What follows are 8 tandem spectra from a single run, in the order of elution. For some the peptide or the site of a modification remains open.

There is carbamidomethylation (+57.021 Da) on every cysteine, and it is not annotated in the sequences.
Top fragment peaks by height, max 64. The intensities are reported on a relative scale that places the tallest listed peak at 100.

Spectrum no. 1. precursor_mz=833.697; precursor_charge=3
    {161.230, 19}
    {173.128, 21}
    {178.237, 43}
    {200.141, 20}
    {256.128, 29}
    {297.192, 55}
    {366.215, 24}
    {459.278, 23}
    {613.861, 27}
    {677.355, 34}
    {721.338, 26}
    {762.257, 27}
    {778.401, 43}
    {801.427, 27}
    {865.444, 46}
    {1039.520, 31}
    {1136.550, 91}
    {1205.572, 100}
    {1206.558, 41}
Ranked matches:
- SNSTETLS(+79.97)PAKS(+79.97)PSSSTGSIASSR - less likely, 25%
- S(+79.97)NSTETLSPAKS(+79.97)PSSSTGSIASSR - less likely, 25%
- SNS(+79.97)TETLSPAKS(+79.97)PSSSTGSIASSR - less likely, 10%
- S(+79.97)NSTETLS(+79.97)PAKSPSSSTGSIASSR - less likely, 10%
The peaks do not settle the modification site.
Fragment assignments (first sequence):
    {161.230, 19} = ?
    {173.128, 21} = ?
    {178.237, 43} = ?
    {200.141, 20} = ?
    {256.128, 29} = ?
    {297.192, 55} = int PAK
    {366.215, 24} = ?
    {459.278, 23} = ?
    {613.861, 27} = ?
    {677.355, 34} = y7
    {721.338, 26} = ?
    {762.257, 27} = ?
    {778.401, 43} = y8
    {801.427, 27} = ?
    {865.444, 46} = y9
    {1039.520, 31} = ?
    {1136.550, 91} = y12
    {1205.572, 100} = y13-H3PO4
    {1206.558, 41} = ?

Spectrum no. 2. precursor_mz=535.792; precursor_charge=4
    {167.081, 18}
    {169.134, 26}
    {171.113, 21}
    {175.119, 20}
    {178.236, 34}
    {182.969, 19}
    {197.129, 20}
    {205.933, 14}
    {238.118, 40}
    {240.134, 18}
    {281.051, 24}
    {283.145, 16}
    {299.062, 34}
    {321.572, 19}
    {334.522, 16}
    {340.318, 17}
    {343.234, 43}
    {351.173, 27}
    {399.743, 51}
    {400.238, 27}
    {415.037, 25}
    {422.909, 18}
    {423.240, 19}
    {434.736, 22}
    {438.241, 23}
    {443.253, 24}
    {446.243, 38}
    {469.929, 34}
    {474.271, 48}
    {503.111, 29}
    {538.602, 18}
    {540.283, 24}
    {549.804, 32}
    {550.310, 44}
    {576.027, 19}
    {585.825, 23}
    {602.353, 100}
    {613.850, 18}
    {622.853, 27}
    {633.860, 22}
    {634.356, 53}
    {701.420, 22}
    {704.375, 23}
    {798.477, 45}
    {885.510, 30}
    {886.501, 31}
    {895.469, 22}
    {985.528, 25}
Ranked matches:
- KS(+79.97)PSGPVKSPPLSPVGTTPVK - about even, 45%
- KSPSGPVKS(+79.97)PPLSPVGTTPVK - less likely, 25%
- KSPS(+79.97)GPVKSPPLSPVGTTPVK - less likely, 15%
The peaks do not settle the modification site.
From protein: Ashwin (Q922M7)
Fragment assignments (first sequence):
    {167.081, 18} = ?
    {169.134, 26} = ?
    {171.113, 21} = ?
    {175.119, 20} = ?
    {178.236, 34} = ?
    {182.969, 19} = ?
    {197.129, 20} = ?
    {205.933, 14} = ?
    {238.118, 40} = ?
    {240.134, 18} = ?
    {281.051, 24} = ?
    {283.145, 16} = ?
    {299.062, 34} = ?
    {321.572, 19} = ?
    {334.522, 16} = ?
    {340.318, 17} = ?
    {343.234, 43} = y3
    {351.173, 27} = ?
    {399.743, 51} = y8 2+
    {400.238, 27} = ?
    {415.037, 25} = ?
    {422.909, 18} = ?
    {423.240, 19} = ?
    {434.736, 22} = y9-NH3 2+
    {438.241, 23} = ?
    {443.253, 24} = y9 2+
    {446.243, 38} = ?
    {469.929, 34} = ?
    {474.271, 48} = b10-H3PO4 2+
    {503.111, 29} = ?
    {538.602, 18} = ?
    {540.283, 24} = ?
    {549.804, 32} = ?
    {550.310, 44} = ?
    {576.027, 19} = ?
    {585.825, 23} = ?
    {602.353, 100} = y6
    {613.850, 18} = ?
    {622.853, 27} = b13-H3PO4 2+
    {633.860, 22} = ?
    {634.356, 53} = ?
    {701.420, 22} = y7
    {704.375, 23} = ?
    {798.477, 45} = y8
    {885.510, 30} = y9
    {886.501, 31} = ?
    {895.469, 22} = ?
    {985.528, 25} = ?

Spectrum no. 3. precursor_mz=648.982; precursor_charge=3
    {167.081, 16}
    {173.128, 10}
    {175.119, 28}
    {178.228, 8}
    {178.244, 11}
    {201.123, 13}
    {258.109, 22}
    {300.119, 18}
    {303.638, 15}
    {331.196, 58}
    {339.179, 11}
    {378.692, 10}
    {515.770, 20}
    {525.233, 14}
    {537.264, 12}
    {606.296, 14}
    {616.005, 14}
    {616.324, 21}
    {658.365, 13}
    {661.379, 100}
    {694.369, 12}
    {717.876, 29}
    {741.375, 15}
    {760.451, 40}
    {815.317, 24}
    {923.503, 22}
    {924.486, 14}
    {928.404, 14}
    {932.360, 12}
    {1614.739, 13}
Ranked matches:
- TES(+79.97)LPSAQQYVPFGGKR - about even, 45%
- T(+79.97)ESLPSAQQYVPFGGKR - about even, 40%
The peaks do not settle the modification site.
From protein: Rho guanine nucleotide exchange factor TIAM1 (Tiam1, Q60610)
Fragment assignments (first sequence):
    {167.081, 16} = ?
    {173.128, 10} = ?
    {175.119, 28} = y1
    {178.228, 8} = ?
    {178.244, 11} = ?
    {201.123, 13} = ?
    {258.109, 22} = ?
    {300.119, 18} = b3-H3PO4
    {303.638, 15} = ?
    {331.196, 58} = y6 2+
    {339.179, 11} = ?
    {378.692, 10} = ?
    {515.770, 20} = ?
    {525.233, 14} = ?
    {537.264, 12} = ?
    {606.296, 14} = ?
    {616.005, 14} = ?
    {616.324, 21} = precursor-H3PO4 3+
    {658.365, 13} = ?
    {661.379, 100} = y6
    {694.369, 12} = ?
    {717.876, 29} = y13 2+
    {741.375, 15} = ?
    {760.451, 40} = y7
    {815.317, 24} = ?
    {923.503, 22} = y8
    {924.486, 14} = ?
    {928.404, 14} = ?
    {932.360, 12} = ?
    {1614.739, 13} = ?

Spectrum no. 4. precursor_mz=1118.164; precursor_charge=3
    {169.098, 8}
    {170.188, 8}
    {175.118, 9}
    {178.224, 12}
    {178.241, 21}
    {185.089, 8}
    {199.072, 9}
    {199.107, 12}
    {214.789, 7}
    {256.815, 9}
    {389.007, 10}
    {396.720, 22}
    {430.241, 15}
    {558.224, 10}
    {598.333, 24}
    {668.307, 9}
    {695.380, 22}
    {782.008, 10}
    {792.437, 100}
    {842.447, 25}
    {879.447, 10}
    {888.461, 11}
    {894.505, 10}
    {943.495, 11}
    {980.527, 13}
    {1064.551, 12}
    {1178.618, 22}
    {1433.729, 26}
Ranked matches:
- GTT(+79.97)PSDLTPDDS(+79.97)PLQSFPASPTSTPPPAPASR - less likely, 15%
- GTTPSDLT(+79.97)PDDS(+79.97)PLQSFPASPTSTPPPAPASR - less likely, 15%
- GTT(+79.97)PSDLT(+79.97)PDDSPLQSFPASPTSTPPPAPASR - less likely, 10%
- GTTPS(+79.97)DLTPDDS(+79.97)PLQSFPASPTSTPPPAPASR - less likely, 5%
The peaks do not settle the modification site.
Fragment assignments (first sequence):
    {169.098, 8} = int PA
    {170.188, 8} = ?
    {175.118, 9} = y1
    {178.224, 12} = ?
    {178.241, 21} = ?
    {185.089, 8} = ?
    {199.072, 9} = ?
    {199.107, 12} = int TP
    {214.789, 7} = ?
    {256.815, 9} = ?
    {389.007, 10} = ?
    {396.720, 22} = y8 2+
    {430.241, 15} = y4
    {558.224, 10} = ?
    {598.333, 24} = y6
    {668.307, 9} = ?
    {695.380, 22} = y7
    {782.008, 10} = ?
    {792.437, 100} = y8
    {842.447, 25} = ?
    {879.447, 10} = ?
    {888.461, 11} = ?
    {894.505, 10} = ?
    {943.495, 11} = ?
    {980.527, 13} = y10
    {1064.551, 12} = y11-NH3
    {1178.618, 22} = y12
    {1433.729, 26} = y15

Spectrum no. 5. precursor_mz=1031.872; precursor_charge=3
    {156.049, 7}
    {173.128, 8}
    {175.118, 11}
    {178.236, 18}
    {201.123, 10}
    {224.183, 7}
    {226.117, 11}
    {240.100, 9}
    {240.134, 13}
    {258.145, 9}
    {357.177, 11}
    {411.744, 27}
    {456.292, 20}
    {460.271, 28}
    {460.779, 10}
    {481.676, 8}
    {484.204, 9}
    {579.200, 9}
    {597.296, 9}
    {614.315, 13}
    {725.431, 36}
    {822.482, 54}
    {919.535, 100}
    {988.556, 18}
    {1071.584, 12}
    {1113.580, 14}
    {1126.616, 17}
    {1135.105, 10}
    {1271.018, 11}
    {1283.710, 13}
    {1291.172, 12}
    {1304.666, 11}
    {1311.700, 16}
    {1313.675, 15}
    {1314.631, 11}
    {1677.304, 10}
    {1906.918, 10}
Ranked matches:
- LSGINEIPRPFSPPVTSNTS(+79.97)PPPTAPLAR - highly likely, 85%
Bond coverage: 9 of 28; From protein: F-BAR domain only protein 2 (Fcho2, Q3UQN2)
Fragment assignments:
    {156.049, 7} = ?
    {173.128, 8} = a2
    {175.118, 11} = y1
    {178.236, 18} = ?
    {201.123, 10} = b2
    {224.183, 7} = ?
    {226.117, 11} = ?
    {240.100, 9} = ?
    {240.134, 13} = b3-H2O
    {258.145, 9} = b3
    {357.177, 11} = int INE
    {411.744, 27} = y8 2+
    {456.292, 20} = y4
    {460.271, 28} = y9 2+
    {460.779, 10} = ?
    {481.676, 8} = ?
    {484.204, 9} = ?
    {579.200, 9} = ?
    {597.296, 9} = ?
    {614.315, 13} = b6
    {725.431, 36} = y7
    {822.482, 54} = y8
    {919.535, 100} = y9
    {988.556, 18} = y10-H3PO4
    {1071.584, 12} = ?
    {1113.580, 14} = ?
    {1126.616, 17} = ?
    {1135.105, 10} = y22-H3PO4 2+
    {1271.018, 11} = ?
    {1283.710, 13} = a12
    {1291.172, 12} = ?
    {1304.666, 11} = ?
    {1311.700, 16} = b12
    {1313.675, 15} = ?
    {1314.631, 11} = ?
    {1677.304, 10} = ?
    {1906.918, 10} = ?

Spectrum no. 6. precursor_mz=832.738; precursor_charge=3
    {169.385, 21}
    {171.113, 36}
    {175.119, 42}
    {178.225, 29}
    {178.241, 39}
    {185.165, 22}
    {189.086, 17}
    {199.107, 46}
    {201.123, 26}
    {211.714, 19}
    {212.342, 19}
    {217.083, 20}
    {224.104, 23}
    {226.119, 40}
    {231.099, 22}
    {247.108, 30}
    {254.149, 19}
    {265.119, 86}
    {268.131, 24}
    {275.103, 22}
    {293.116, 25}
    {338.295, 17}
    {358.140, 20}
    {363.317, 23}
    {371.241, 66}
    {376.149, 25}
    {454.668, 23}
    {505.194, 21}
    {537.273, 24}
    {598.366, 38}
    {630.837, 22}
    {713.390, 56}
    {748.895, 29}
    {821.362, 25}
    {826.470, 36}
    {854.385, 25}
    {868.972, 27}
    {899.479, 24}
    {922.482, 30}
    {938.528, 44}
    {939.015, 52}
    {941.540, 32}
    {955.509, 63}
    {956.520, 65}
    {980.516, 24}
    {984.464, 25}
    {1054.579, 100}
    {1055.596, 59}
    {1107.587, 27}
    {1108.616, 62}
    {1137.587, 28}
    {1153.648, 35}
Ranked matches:
- EYTEAS(+79.97)PLEDKVVELDNIPVR - highly likely, 90%
- EYT(+79.97)EASPLEDKVVELDNIPVR - less likely, 5%
The peaks do not settle the modification site.
Bond coverage: 9 of 20; From protein: Intermembrane lipid transfer protein VPS13A (Vps13a, Q5H8C4)
Fragment assignments (first sequence):
    {169.385, 21} = ?
    {171.113, 36} = ?
    {175.119, 42} = y1
    {178.225, 29} = ?
    {178.241, 39} = ?
    {185.165, 22} = ?
    {189.086, 17} = ?
    {199.107, 46} = ?
    {201.123, 26} = ?
    {211.714, 19} = ?
    {212.342, 19} = ?
    {217.083, 20} = ?
    {224.104, 23} = ?
    {226.119, 40} = ?
    {231.099, 22} = ?
    {247.108, 30} = ?
    {254.149, 19} = ?
    {265.119, 86} = a2
    {268.131, 24} = ?
    {275.103, 22} = b2-H2O
    {293.116, 25} = b2
    {338.295, 17} = ?
    {358.140, 20} = ?
    {363.317, 23} = ?
    {371.241, 66} = y3
    {376.149, 25} = b3-H2O
    {454.668, 23} = ?
    {505.194, 21} = b4-H2O
    {537.273, 24} = ?
    {598.366, 38} = y5
    {630.837, 22} = ?
    {713.390, 56} = y6
    {748.895, 29} = ?
    {821.362, 25} = ?
    {826.470, 36} = y7
    {854.385, 25} = ?
    {868.972, 27} = ?
    {899.479, 24} = ?
    {922.482, 30} = ?
    {938.528, 44} = y17-H3PO4 2+
    {939.015, 52} = ?
    {941.540, 32} = ?
    {955.509, 63} = y8
    {956.520, 65} = y8 isotope
    {980.516, 24} = ?
    {984.464, 25} = ?
    {1054.579, 100} = y9
    {1055.596, 59} = ?
    {1107.587, 27} = ?
    {1108.616, 62} = ?
    {1137.587, 28} = ?
    {1153.648, 35} = y10

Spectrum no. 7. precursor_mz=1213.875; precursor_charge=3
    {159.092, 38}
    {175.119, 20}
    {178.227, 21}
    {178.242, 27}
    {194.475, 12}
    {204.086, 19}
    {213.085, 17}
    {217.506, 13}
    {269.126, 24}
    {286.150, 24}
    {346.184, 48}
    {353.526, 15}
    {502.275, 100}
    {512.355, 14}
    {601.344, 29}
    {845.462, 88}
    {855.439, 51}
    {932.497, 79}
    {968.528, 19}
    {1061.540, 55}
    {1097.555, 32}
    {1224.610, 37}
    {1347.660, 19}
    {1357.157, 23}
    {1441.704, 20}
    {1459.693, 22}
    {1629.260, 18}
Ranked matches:
- ERPPFIDLETFNAGS(+79.97)DAGSDSEYESPFVGVGNR - less likely, 25%
- ERPPFIDLETFNAGSDAGS(+79.97)DSEYESPFVGVGNR - less likely, 25%
- ERPPFIDLET(+79.97)FNAGSDAGSDSEYESPFVGVGNR - less likely, 20%
- ERPPFIDLETFNAGSDAGSDS(+79.97)EYESPFVGVGNR - less likely, 20%
The peaks do not settle the modification site.
From protein: Zinc transporter ZIP3 (Slc39a3, Q99K24)
Fragment assignments (first sequence):
    {159.092, 38} = ?
    {175.119, 20} = y1
    {178.227, 21} = ?
    {178.242, 27} = ?
    {194.475, 12} = ?
    {204.086, 19} = ?
    {213.085, 17} = ?
    {217.506, 13} = ?
    {269.126, 24} = b2-NH3
    {286.150, 24} = b2
    {346.184, 48} = y3
    {353.526, 15} = ?
    {502.275, 100} = y5
    {512.355, 14} = ?
    {601.344, 29} = y6
    {845.462, 88} = y8
    {855.439, 51} = b7
    {932.497, 79} = y9
    {968.528, 19} = b8
    {1061.540, 55} = y10
    {1097.555, 32} = b9
    {1224.610, 37} = y11
    {1347.660, 19} = ?
    {1357.157, 23} = ?
    {1441.704, 20} = b12-H2O
    {1459.693, 22} = ?
    {1629.260, 18} = ?

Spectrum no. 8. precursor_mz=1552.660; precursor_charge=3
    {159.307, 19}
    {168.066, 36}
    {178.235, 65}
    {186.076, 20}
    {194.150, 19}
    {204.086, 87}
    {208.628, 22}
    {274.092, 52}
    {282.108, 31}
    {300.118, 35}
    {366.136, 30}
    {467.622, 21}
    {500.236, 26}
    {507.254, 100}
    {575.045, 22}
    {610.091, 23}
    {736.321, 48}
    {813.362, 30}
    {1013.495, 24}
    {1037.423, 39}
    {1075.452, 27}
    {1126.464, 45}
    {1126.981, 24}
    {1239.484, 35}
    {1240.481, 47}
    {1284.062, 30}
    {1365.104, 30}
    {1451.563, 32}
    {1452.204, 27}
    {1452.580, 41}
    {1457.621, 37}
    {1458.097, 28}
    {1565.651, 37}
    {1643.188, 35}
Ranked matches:
- (+42.01)-S(+79.97)STLSPTDFDSLEIQGQYSDINNRWDLPDSDWDNDSSSAR - less likely, 25%
- (+42.01)-SSTLS(+79.97)PTDFDSLEIQGQYSDINNRWDLPDSDWDNDSSSAR - less likely, 25%
The peaks do not settle the modification site.
Fragment assignments (first sequence):
    {159.307, 19} = ?
    {168.066, 36} = ?
    {178.235, 65} = ?
    {186.076, 20} = ?
    {194.150, 19} = ?
    {204.086, 87} = ?
    {208.628, 22} = ?
    {274.092, 52} = ?
    {282.108, 31} = ?
    {300.118, 35} = b3-H3PO4
    {366.136, 30} = ?
    {467.622, 21} = ?
    {500.236, 26} = b5-H3PO4
    {507.254, 100} = y5
    {575.045, 22} = ?
    {610.091, 23} = ?
    {736.321, 48} = y7
    {813.362, 30} = b8-H3PO4
    {1013.495, 24} = ?
    {1037.423, 39} = y9
    {1075.452, 27} = b10-H3PO4
    {1126.464, 45} = ?
    {1126.981, 24} = ?
    {1239.484, 35} = y11
    {1240.481, 47} = y11 isotope
    {1284.062, 30} = ?
    {1365.104, 30} = ?
    {1451.563, 32} = y13
    {1452.204, 27} = ?
    {1452.580, 41} = ?
    {1457.621, 37} = ?
    {1458.097, 28} = ?
    {1565.651, 37} = ?
    {1643.188, 35} = ?

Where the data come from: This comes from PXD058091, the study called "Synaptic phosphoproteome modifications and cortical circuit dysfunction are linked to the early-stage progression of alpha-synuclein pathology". The origin of the sample is Mus musculus. Recorded for this sample: strain: C57; material: sensorimotor cortex homogenate; treatment: alpha-synuclein preformed fibrils; time: 3 months post-injection; extract: phosphopeptide enrichment (PolyMAC). The protease here was trypsin. MS/MS on Orbitrap Fusion Lumos, fragmentation by HCD.